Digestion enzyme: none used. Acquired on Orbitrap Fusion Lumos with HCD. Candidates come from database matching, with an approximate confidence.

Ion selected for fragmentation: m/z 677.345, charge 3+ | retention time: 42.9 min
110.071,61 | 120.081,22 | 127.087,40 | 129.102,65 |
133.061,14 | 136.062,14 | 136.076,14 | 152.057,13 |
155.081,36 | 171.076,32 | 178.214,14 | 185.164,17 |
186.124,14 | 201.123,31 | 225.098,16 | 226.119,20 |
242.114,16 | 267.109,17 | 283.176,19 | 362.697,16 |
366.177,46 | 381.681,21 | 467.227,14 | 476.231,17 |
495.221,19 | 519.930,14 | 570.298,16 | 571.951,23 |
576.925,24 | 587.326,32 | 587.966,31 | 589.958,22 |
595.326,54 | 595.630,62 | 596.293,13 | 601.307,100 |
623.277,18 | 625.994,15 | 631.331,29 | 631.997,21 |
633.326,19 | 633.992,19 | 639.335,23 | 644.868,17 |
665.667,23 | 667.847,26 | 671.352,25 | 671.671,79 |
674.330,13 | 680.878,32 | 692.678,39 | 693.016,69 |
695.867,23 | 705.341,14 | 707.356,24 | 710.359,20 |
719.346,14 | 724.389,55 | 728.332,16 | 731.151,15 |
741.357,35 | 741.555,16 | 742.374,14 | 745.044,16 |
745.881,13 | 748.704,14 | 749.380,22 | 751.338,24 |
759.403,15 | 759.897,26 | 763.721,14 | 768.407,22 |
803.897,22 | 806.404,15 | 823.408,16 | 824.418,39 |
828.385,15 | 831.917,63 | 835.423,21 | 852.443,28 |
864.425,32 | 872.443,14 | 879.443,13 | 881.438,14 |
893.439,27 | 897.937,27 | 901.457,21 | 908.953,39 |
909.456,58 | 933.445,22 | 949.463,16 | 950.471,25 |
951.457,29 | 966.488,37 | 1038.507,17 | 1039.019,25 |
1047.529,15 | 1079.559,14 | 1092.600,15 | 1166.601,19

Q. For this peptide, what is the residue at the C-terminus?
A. Asparagine [N].

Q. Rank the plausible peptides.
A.
* DLHEQQLSLNQHNRALN [0.99]

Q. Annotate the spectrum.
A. 110.071 Imm-H; 133.061 y1; 201.123 a2; 362.697 y6^2; 366.177 b3; 467.227 b8-H2O^2; 476.231 b8^2; 495.221 b4; 570.298 y5-NH3; 587.326 y5; 601.307 y15^3; 623.277 b5; 671.671 prec-NH3^3; 695.867 y12-NH3^2; 707.356 y6-NH3; 724.389 y6; 751.338 b6; 759.403 y13-H2O^2; 759.897 y13-NH3^2; 768.407 y13^2; 824.418 y14-NH3^2; 835.423 y7-NH3; 852.443 y7; 864.425 b7; 901.457 y15^2; 933.445 b8-H2O; 949.463 y8-NH3; 951.457 b8; 966.488 y8; 1166.601 y10